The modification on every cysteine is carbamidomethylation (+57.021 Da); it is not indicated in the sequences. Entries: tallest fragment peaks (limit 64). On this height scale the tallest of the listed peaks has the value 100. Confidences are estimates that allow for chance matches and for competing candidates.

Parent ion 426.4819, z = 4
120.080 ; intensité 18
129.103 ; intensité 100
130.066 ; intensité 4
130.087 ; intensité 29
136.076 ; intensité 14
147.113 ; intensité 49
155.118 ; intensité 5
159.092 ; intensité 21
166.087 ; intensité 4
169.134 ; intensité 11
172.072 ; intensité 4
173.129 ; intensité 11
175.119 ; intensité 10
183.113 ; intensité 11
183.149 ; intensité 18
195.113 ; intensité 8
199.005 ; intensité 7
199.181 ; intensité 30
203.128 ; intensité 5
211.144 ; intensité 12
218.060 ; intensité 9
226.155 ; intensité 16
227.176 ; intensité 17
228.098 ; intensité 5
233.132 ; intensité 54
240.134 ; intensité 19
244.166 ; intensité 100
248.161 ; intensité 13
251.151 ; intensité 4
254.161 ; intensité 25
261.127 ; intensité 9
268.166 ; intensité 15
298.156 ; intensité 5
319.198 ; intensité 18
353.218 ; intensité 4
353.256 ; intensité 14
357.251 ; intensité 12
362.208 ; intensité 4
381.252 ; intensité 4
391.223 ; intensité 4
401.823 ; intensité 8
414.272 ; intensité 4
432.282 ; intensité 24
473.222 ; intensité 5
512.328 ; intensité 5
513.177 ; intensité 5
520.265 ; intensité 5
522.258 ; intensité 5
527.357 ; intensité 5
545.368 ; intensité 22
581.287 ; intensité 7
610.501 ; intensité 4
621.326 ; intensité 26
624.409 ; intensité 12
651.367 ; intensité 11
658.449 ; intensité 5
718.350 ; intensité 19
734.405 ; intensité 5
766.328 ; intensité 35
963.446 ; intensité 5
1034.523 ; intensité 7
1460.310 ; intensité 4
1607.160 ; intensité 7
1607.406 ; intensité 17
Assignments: 147.11 [y(1)+], 244.17 [y(2)+], 357.25 [y(3)+], 218.06 [b(2)+], 581.29 [b(5)+], 718.35 [b(6)+], 963.45 [b(9)+], 129.10 [y(1)-H2O+], 130.09 [y(1)-NH3+], 226.16 [y(2)-H2O+], 473.22 [b(9)-H2O++]
Interpretation: GCLHLHSTGVGNILPK (0.90)
Elemental formula: C74H123N23O21S
Calculated monoisotopic mass: 1701.8985 Da
Precursor mass error: +0.0 ppm
Backbone bonds with an ion: 7 of 15
Protein match: DUF5736 domain-containing protein (A0A3Q0KQF3)
Observed mass: 1701.898 Da
Order taken from the database: G1-C2, L3-L5, S7-G9, V10-I13

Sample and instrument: Sample origin: Schistosoma mansoni. The sample: material: esophageal fragment; time: adult, 45 days after mouse infection. Digestion enzyme: trypsin.